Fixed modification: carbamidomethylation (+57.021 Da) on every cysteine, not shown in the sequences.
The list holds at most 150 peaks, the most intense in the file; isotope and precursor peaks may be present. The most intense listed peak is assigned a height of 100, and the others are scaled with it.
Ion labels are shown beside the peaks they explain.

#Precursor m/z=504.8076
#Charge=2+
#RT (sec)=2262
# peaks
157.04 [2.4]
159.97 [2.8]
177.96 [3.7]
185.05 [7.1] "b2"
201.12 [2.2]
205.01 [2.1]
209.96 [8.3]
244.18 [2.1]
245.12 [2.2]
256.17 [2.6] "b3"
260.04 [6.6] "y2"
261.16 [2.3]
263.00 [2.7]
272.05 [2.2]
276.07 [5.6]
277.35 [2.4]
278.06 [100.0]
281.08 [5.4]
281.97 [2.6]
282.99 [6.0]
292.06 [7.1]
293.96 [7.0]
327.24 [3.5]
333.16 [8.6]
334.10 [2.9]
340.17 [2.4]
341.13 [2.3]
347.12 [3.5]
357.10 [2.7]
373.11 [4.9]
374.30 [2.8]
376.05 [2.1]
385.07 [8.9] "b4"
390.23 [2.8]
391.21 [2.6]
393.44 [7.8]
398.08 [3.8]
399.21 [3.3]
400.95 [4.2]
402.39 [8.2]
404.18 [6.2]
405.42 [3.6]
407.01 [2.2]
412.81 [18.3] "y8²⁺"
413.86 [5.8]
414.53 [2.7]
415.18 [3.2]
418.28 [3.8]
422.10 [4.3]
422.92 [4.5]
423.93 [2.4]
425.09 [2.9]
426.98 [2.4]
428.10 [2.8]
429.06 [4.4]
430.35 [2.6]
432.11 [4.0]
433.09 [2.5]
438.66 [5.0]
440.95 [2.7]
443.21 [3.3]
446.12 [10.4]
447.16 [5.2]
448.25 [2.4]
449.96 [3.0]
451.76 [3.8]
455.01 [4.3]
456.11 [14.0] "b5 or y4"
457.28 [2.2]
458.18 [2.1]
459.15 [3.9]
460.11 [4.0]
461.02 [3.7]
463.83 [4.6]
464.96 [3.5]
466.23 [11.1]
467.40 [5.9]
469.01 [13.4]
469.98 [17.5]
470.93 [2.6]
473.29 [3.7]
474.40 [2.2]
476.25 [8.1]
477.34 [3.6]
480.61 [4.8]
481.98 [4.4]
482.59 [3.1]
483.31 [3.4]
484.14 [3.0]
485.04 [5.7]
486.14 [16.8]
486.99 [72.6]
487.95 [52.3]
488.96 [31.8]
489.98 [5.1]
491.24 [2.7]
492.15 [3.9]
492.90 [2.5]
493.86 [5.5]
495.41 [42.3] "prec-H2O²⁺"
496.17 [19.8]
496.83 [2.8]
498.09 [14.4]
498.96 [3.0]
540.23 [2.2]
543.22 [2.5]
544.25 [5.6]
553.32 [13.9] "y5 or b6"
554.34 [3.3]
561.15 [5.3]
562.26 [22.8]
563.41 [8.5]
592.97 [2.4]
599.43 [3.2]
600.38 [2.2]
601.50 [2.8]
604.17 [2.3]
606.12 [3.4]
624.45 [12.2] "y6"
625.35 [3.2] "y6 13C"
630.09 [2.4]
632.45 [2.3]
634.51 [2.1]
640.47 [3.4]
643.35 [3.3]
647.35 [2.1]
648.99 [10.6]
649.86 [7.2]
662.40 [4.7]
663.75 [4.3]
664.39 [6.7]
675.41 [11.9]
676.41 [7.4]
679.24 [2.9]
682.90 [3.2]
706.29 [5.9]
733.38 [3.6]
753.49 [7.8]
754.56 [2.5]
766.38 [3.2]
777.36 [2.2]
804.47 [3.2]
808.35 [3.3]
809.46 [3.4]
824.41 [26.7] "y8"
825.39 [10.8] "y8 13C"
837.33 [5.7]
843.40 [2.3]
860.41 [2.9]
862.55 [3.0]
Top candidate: AIAEAPPVIK [strong]
Modifications: none
Molecular formula: C47H81N11O13
Theoretical neutral mass: 1007.6015 Da
Intensity explained: 16%
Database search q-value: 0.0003
Precursor neutral mass: 1007.601 Da
Residues whose order the peaks leave open: A1-I2, A5-V8, I9-K10

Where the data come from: Proteolytic enzyme: trypsin. Fragmentation method: CID. The fragment scans are low resolution (about ±0.5 m/z).